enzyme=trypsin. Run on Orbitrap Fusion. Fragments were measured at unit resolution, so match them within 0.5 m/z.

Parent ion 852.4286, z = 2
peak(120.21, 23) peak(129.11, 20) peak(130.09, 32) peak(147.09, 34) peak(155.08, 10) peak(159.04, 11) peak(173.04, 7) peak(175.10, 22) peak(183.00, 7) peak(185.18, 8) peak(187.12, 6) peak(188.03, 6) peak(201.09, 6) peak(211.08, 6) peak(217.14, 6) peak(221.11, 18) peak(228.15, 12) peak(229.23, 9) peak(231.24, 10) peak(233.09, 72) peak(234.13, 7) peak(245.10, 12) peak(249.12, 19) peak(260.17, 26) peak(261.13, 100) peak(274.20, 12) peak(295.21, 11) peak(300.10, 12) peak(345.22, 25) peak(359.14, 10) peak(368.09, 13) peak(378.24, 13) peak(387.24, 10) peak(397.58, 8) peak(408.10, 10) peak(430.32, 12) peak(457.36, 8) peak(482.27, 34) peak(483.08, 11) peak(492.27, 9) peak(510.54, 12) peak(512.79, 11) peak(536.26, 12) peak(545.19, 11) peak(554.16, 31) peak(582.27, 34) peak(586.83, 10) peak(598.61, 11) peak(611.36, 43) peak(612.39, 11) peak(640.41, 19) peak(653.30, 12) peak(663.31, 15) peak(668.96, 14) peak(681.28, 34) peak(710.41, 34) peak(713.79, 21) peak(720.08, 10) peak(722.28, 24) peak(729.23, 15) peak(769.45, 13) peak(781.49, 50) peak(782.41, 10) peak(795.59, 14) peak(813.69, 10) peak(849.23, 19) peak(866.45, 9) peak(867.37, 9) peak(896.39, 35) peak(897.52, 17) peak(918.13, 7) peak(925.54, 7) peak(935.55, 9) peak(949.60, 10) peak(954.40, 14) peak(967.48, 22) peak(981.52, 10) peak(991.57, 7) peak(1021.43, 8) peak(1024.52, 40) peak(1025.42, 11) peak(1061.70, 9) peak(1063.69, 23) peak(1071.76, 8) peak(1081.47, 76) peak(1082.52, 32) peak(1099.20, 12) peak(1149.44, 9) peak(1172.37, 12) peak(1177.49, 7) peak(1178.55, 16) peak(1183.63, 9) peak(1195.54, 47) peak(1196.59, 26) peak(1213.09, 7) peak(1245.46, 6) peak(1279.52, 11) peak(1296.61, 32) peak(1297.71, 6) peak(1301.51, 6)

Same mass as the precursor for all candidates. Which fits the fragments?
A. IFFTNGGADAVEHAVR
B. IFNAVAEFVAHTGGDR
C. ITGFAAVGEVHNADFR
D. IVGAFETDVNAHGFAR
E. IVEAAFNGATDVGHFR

Pick A, IFFTNGGADAVEHAVR. Number of matched b and y ions: 19 for A, 7 for B, 5 for C, 3 for D and 3 for E.

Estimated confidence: very strong
Ion assignments: 175.10 y1, 274.20 y2, 345.22 y3, 482.27 y4, 611.36 y5, 710.41 y6, 781.49 y7, 896.39 y8, 967.48 y9, 1024.52 y10, 512.79 y10 2+, 1081.47 y11, 1195.54 y12, 1296.61 y13, 261.13 b2, 408.10 b3, 1177.49 y12-H2O, 1178.55 y12-NH3, 663.31 b6-NH3, 233.09 a2, 120.21 immonium F, 483.08 y4 isotope, 612.39 y5 isotope, 782.41 y7 isotope, 897.52 y8 isotope, 1025.42 y10 isotope, 1082.52 y11 isotope, 1196.59 y12 isotope, 1297.71 y13 isotope